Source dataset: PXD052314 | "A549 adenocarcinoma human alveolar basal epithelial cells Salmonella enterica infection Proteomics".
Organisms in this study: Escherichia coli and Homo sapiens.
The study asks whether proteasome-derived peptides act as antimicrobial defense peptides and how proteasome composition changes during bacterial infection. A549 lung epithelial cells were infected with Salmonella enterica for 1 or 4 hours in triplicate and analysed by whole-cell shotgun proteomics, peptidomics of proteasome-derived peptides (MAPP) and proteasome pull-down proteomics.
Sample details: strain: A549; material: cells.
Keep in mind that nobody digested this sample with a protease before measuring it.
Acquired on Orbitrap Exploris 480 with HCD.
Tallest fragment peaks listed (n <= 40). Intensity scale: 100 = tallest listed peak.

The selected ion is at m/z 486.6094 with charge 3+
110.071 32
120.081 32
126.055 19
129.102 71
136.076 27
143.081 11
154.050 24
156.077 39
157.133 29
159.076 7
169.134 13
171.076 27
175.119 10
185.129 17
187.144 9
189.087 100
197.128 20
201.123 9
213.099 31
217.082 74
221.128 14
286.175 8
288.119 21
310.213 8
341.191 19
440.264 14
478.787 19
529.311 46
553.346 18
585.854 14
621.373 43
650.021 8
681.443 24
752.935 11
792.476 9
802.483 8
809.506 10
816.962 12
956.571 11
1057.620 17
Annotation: 110.071: immonium H; 120.081: immonium F; 156.077: y1; 157.133: int(AI-28); 185.129: int(AI); 189.087: a2; 213.099: y2; 217.082: b2; 286.175: int(AIT); 288.119: b3; 341.191: y3; 440.264: y4; 478.787: y8^2+; 529.311: y9^2+; 553.346: y5; 585.854: y10^2+; 621.373: y11^2+; 681.443: y6; 792.476: y7-17; 809.506: y7; 956.571: y8; 1057.620: y9
Peptide call: SEAITFQKLVKGH [firm, 99%]
Modifications: none
Molecular formula: C66H108N18O19
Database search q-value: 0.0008
Species: Homo sapiens
Residues whose order the peaks leave open: S1-E2